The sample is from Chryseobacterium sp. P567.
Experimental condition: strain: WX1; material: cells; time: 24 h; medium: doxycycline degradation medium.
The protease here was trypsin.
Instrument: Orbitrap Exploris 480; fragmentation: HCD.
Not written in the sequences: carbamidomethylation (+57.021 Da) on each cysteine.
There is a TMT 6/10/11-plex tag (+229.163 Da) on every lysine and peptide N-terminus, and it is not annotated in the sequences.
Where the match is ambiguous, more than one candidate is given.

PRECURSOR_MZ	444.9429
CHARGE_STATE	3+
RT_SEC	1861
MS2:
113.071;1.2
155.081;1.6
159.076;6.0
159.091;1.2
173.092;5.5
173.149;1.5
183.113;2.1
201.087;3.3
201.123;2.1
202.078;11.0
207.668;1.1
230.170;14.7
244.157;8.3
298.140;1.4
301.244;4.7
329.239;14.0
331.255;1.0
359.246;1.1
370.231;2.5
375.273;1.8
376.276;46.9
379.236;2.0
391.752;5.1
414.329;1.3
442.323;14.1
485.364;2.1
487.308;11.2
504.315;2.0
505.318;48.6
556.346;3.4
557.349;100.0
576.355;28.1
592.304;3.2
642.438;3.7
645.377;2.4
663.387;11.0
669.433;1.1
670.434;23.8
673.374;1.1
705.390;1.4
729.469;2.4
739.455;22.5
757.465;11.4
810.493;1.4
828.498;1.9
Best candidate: VIDLSAEK
Reliability: confident, 99%
PTMs: only the fixed ones
Theoretical neutral mass: 1331.8066 Da
Bond coverage: 7 of 7
Source protein: Phosphoenolpyruvate carboxykinase (ATP) (pckA, A0A411DR61)
Residues: 284-291
Fragment annotation:
  557.35 b3
  505.32 y2
  376.28 y1
  576.36 y3
  670.43 b4
  739.46 b5-H2O
  230.17 whole tag
  442.32 b2
  329.24 b1
  757.47 b5
  487.31 y2-H2O
  663.39 y4
  244.16 y2-H2O++
  159.08 int SA
  173.09 int AE-CO
  301.24 a1
  642.44 a4
  201.09 int AE
  645.38 y4-H2O
  729.47 a5
  183.11 int LS-H2O
  201.12 int LS
  828.50 b6
  810.49 b6-H2O
  414.33 a2
  359.25 y1-NH3